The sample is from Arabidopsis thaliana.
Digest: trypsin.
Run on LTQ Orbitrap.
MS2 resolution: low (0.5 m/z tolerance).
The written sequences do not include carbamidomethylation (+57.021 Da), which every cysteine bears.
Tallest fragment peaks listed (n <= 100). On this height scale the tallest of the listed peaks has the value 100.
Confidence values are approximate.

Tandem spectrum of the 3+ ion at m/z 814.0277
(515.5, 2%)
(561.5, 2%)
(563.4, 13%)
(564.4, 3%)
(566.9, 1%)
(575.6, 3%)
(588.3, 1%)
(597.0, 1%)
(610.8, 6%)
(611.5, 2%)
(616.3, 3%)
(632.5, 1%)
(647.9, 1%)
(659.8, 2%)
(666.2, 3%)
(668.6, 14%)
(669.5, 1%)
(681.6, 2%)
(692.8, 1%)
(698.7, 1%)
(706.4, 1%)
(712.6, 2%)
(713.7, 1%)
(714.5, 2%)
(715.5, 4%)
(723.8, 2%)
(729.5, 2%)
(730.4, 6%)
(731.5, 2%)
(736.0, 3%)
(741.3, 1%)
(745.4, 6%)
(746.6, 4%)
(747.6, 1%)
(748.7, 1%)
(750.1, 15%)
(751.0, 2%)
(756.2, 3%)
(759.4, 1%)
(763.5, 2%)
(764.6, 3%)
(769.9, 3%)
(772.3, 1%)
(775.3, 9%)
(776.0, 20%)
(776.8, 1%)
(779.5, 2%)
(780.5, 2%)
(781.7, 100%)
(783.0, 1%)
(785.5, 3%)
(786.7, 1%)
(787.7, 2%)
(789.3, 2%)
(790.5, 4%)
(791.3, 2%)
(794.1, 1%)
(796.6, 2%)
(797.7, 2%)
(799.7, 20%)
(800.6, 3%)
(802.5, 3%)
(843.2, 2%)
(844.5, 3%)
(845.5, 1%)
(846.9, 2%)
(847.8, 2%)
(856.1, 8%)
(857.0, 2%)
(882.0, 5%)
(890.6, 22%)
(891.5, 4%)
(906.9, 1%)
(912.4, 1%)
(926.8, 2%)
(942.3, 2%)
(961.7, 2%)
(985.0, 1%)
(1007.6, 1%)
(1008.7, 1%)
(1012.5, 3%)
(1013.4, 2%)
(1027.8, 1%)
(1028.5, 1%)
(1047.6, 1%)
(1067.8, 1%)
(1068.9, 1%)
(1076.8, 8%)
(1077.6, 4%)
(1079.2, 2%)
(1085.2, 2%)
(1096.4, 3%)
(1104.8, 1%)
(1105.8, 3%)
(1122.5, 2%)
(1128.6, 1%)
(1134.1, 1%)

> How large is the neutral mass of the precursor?
A neutral mass of 2439.061 Da follows from (m/z − 1.00728) × 3.

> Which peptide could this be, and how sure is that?
#1 NADNASRAPDHADYVIS(+79.97)PSFGR - 98%

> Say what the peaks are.
563.4 y5 | 730.4 y6 | 729.5 b7 | 1012.5 b10 | 668.6 b13^2 | 750.1 b14^2 | 799.7 b15^2 | 856.1 b16^2 | 745.4 y7-98 | 844.5 y8-98 | 666.2 y12-98^2 | 890.6 b17-98^2 | 781.7 parent-98^3 | 564.4 y5 isotope | 731.5 y6 isotope | 845.5 y8-98 isotope | 1013.4 b10 isotope

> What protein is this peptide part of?
Probable alkaline/neutral invertase B (INVB, Q9SW48), residues 67 to 88.

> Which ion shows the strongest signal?
At m/z 781.7 the ion is parent-98^3, which denotes the whole peptide after loss of phosphoric acid.

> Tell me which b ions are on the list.
b7, b10, b13, b14, b15 and b16.